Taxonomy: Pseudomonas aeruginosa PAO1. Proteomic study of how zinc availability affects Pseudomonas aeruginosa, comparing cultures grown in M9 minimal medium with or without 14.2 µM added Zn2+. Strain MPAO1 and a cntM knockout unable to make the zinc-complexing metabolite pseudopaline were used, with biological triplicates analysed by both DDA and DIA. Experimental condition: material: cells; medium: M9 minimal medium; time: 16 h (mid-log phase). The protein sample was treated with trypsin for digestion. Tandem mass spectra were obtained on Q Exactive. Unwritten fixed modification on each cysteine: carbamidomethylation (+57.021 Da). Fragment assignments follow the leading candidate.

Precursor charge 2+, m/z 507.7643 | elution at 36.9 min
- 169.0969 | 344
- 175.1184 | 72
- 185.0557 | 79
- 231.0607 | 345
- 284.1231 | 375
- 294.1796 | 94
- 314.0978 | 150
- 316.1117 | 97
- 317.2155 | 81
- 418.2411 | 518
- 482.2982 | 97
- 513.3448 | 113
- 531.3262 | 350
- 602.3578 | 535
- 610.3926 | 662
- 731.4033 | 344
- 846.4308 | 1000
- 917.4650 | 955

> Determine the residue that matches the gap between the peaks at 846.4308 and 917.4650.
The observed gap, 71.0342, agrees with the residue mass of alanine (A), 71.0371.

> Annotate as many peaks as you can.
175.12 is y1 +R | 418.24 is y4 +AAT | 531.33 is y5 +I | 602.36 is y6 +A | 731.40 is y7 +E | 846.43 is y8 +D | 917.47 is y9 +A | 169.10 is b2 +PA | 284.12 is b3 +D | 316.11 is internal ADE

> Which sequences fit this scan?
1. PADEAIAATR, probability 99%

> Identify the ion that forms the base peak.
That peak, m/z 846.4308, is y8: the last 8 residues (DEAIAATR), charge 1+.

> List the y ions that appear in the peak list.
y1, y4, y5, y6, y7, y8 and y9.

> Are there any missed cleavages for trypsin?
No, none.